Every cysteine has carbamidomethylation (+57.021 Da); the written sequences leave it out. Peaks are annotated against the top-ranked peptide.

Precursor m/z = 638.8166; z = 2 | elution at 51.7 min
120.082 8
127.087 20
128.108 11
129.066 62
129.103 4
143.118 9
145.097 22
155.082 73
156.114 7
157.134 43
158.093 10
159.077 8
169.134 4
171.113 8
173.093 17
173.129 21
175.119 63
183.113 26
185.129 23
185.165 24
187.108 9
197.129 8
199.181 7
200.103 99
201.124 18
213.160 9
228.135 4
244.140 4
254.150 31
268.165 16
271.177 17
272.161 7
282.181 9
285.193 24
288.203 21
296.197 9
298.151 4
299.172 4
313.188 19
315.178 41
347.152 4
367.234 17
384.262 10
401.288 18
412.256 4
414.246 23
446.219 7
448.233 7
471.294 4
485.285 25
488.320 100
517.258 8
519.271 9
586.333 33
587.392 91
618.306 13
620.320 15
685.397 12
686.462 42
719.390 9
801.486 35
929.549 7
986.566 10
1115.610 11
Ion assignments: 175.12 y1 | 288.20 y2 | 401.29 y3 | 488.32 y4 | 587.39 y5 | 686.46 y6 | 801.49 y7 | 929.55 y8 | 986.57 y9 | 1115.61 y10 | 158.09 y1-NH3 | 271.18 y2-NH3 | 384.26 y3-NH3 | 471.29 y4-NH3 | 285.19 y5-H2O 2+
Candidate: CEGQDVVSLLR isolated at M+1
Match probability: 90%
Other candidates: n/a
PTMs: only the fixed ones
Chemical formula: C52H90N16O19S
Theoretical neutral mass: 1274.6289 Da
Matched intensity: 35%
From protein: Hexokinase-3 (HK3, P52790)
Residues: 634-644

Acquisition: Sample: Homo sapiens. Spectra were acquired by HCD fragmentation.